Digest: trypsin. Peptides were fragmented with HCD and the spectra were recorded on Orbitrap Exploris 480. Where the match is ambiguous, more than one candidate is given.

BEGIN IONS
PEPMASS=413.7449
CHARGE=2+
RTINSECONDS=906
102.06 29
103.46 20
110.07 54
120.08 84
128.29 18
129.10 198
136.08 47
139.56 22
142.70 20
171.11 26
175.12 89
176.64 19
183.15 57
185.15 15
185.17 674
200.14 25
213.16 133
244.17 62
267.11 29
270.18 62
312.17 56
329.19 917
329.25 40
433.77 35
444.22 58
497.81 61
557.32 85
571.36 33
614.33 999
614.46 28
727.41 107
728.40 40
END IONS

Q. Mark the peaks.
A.
y1 175.12
y3 329.19
y4 444.22
y6 614.33
y7 727.41
b2 213.16
b3 270.18
y3-NH3 312.17
a2 185.17
int(IG) 171.11

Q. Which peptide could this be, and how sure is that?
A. VIGLDPGR (0.99)

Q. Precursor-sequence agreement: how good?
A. +5.3 ppm, based on a calculated m/z of 413.7427.

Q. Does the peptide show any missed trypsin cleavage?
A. No.

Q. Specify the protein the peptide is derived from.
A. Protein tex (DEACI_0626, A0A8S0WX42), residues 721 to 728.

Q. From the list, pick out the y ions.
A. y1, y3, y4, y6 and y7.